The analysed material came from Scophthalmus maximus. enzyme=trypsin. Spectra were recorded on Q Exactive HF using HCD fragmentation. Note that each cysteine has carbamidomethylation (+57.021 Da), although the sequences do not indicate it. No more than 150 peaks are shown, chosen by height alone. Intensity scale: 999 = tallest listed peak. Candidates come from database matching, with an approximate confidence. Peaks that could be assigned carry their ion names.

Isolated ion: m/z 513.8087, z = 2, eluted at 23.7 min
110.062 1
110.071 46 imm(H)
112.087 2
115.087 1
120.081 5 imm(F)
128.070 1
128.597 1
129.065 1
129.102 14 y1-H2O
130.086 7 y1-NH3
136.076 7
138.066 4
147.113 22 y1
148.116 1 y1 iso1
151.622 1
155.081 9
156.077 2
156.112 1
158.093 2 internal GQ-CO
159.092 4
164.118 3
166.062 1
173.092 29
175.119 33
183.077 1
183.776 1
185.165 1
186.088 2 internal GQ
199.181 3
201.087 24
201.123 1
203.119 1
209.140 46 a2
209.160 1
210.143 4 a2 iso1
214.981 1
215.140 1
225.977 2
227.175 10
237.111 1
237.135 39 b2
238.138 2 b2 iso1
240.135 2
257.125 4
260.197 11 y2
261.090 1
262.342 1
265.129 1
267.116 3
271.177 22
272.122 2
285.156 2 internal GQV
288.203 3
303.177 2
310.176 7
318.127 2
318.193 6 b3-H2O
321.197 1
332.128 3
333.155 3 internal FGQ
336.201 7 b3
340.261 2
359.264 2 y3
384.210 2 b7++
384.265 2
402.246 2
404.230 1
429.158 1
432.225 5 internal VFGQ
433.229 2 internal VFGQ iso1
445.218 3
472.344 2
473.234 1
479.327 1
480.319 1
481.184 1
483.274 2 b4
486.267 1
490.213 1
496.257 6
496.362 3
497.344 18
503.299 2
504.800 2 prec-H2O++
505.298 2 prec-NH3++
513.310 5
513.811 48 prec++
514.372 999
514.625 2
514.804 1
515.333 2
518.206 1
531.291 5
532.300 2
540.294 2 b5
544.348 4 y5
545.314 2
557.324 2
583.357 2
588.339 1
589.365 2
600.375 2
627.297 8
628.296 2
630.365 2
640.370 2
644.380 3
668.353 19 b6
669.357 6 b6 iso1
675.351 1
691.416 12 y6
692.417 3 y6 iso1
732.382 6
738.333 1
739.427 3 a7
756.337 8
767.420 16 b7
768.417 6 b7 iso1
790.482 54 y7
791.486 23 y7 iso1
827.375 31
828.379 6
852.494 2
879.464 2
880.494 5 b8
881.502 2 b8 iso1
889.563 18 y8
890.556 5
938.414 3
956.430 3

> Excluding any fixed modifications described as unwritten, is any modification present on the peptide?
No, there is none to report.

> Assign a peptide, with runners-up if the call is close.
HVVFGQVLK (confident, 99%)
Looks chimeric with: AEAEMWYK (2+, m/z 514.23): b2 201.09, b3 272.12, y2 310.18, y3 496.26, y4 627.30, y5 756.34, y6 827.38